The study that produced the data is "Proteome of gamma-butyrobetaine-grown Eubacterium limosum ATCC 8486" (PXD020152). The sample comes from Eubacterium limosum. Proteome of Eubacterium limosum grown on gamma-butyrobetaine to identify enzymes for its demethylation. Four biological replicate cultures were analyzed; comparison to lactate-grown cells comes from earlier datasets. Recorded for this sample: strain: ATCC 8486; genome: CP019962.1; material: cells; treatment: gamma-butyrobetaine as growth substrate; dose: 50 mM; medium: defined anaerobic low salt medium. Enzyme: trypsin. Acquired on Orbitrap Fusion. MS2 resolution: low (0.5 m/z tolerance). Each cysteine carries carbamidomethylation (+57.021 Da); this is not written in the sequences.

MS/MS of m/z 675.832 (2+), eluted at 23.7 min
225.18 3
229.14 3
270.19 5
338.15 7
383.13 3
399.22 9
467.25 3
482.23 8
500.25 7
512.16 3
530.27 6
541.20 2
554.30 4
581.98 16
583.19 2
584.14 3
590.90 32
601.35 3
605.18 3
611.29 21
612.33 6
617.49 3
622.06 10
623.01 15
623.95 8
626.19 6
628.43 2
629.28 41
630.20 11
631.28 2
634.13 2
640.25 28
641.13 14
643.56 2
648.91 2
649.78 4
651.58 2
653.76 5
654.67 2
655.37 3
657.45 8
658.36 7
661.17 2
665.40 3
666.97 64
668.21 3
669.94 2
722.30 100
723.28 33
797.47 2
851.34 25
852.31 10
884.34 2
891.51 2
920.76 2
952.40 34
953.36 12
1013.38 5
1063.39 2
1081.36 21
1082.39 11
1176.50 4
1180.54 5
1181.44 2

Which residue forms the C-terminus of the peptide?
The residue is arginine (R).

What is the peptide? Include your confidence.
VAVETEPASEYR - 99%

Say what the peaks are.
  338.15 y(2)
  467.25 y(3)
  554.30 y(4)
  722.30 y(6)
  851.34 y(7)
  952.40 y(8)
  1081.36 y(9)
  541.20 y(9)++
  1180.54 y(10)
  590.90 y(10)++
  270.19 b(3)
  399.22 b(4)
  500.25 b(5)
  629.28 b(6)
  797.47 b(8)
  884.34 b(9)
  1013.38 b(10)
  1176.50 b(11)
  1063.39 y(9)-H2O
  581.98 y(10)-H2O++
  482.23 b(5)-H2O
  611.29 b(6)-H2O
  666.97 prec-H2O++
  612.33 b(6)-H2O M+1
  630.20 b(6) M+1
  723.28 y(6) M+1
  852.31 y(7) M+1
  953.36 y(8) M+1
  1082.39 y(9) M+1
  1181.44 y(10) M+1

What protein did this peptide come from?
Glutamine--fructose-6-phosphate aminotransferase [isomerizing] (glmS, A0ABT5UNZ4), residues 320 to 331.

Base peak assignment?
At m/z 722.30: y(6), corresponding to the last 6 residues (PASEYR), charge 1+.

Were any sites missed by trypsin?
The peptide contains none.